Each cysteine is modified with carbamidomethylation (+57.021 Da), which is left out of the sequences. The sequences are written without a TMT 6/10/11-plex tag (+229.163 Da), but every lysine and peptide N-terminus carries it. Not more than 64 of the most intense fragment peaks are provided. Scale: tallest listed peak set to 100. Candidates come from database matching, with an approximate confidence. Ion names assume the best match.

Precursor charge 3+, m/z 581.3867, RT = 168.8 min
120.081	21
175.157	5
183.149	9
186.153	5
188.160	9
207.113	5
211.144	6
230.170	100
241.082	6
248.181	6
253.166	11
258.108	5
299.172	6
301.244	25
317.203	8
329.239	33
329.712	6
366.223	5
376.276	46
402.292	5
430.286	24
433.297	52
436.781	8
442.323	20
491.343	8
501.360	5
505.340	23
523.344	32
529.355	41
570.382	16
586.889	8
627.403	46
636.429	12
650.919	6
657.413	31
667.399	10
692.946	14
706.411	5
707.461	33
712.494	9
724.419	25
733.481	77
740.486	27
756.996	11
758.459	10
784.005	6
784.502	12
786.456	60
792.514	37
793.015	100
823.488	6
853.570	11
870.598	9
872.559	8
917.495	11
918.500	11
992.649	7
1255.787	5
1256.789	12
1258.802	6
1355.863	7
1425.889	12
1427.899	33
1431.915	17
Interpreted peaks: 376.276 = y1 +K, 523.344 = y2 +F, 636.429 = y3 +L, 733.481 = y4 +P, 586.889 = y8++, 650.919 = y9++ +Q, 707.461 = y10++ +L, 329.239 = b1 +V, 442.323 = b2 +L, 570.382 = b3 +Q, 627.403 = b4 +G, 740.486 = b5 +L, 853.570 = b6 +L, 505.340 = b7++ +R, 872.559 = y5-NH3, 436.781 = y5-NH3++, 992.649 = b7-NH3, 301.244 = a1, 712.494 = a5, 299.172 = int LQG, 120.081 = immonium F, 230.170 = whole tag
Putative peptide: VLQGLLRPLFK, probability 99%
Modifications: only the fixed ones
Precursor mass error: -0.1 ppm
Explained intensity: 46%
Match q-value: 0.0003
Protein's organism: Homo sapiens
Measured neutral mass: 1741.138 Da
Residues the ladder does not order: none

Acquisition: Species of origin: Homo sapiens. Proteins were cut into peptides with trypsin. MS2 spectra: HCD, acquired on Q Exactive.